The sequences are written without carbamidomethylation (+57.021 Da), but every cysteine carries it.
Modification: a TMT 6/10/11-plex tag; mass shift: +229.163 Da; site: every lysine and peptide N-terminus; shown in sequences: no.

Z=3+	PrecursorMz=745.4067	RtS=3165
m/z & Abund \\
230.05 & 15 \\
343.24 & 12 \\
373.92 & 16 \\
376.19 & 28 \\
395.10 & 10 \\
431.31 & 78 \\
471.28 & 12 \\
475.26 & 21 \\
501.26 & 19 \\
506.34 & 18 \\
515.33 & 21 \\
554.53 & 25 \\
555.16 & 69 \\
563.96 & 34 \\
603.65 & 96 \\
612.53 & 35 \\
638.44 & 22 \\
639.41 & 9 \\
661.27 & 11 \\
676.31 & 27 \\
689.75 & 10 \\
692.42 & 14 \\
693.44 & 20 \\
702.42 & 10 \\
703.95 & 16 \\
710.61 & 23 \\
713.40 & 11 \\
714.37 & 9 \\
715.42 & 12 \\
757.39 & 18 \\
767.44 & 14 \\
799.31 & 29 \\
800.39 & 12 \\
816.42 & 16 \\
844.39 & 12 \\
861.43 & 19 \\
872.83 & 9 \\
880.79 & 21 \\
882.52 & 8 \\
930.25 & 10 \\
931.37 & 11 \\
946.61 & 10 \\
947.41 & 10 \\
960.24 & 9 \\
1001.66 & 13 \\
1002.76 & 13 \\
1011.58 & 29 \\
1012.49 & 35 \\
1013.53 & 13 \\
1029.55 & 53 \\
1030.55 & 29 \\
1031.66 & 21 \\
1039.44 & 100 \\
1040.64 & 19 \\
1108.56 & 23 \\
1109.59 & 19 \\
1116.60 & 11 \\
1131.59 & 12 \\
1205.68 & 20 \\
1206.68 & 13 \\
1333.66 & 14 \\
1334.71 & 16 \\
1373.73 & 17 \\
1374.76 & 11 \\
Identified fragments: 603.65 is y8²⁺ | 431.31 is b5²⁺ | 555.16 is y7²⁺ | 1029.55 is b7 | 612.53 is b9²⁺ | 563.96 is b8²⁺ | 1011.58 is y6 | 1030.55 is b7 iso1 | 376.19 is y1 | 1108.56 is y7 or b8-H2O | 638.44 is y3 | 515.33 is b7²⁺ | 880.79 is b13²⁺ | 475.26 is y2 or a2 | 1205.68 is y8 | 861.43 is b5 | 506.34 is y6²⁺ or b7-H2O²⁺ | 1373.73 is y10 | 373.92 is b4²⁺ | 767.44 is y4 | 1206.68 is y8 iso1 | 343.24 is b1 | 844.39 is b5-NH3 | 1374.76 is y10 iso1 | 930.25 is b14²⁺ | 946.61 is y14²⁺ | 639.41 is y3 iso1
Peptide call: LCSRDPAPPPFEYVK
Estimated confidence: confident, 99%
Alternative assignments: n/a
PTMs: only the fixed ones | Chemical formula: C97[13C]8H162N22[15N]2O27S | Precursor mass error: +0.5 ppm | Matched intensity: 53% | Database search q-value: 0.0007 | Precursor neutral mass: 2233.198 Da | Order not shown by the fragments: C2-R4, P6-A7, P10-F11

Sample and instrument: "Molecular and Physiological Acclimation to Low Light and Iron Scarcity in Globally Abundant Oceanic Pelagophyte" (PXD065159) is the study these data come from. Sample source (organism): Pelagomonas calceolata. Conditions of this sample: strain: CCMP1756; material: cells; medium: Aquil synthetic seawater; mixed conditions: iron replete, deplete and resupply at high and low light, day and night, plus pooled reference; fraction: 3. Proteins were cut into peptides with trypsin. Note that the data were acquired on LTQ Orbitrap Velos with CID fragmentation. Low-resolution MS/MS; allow 0.5 m/z on fragment masses.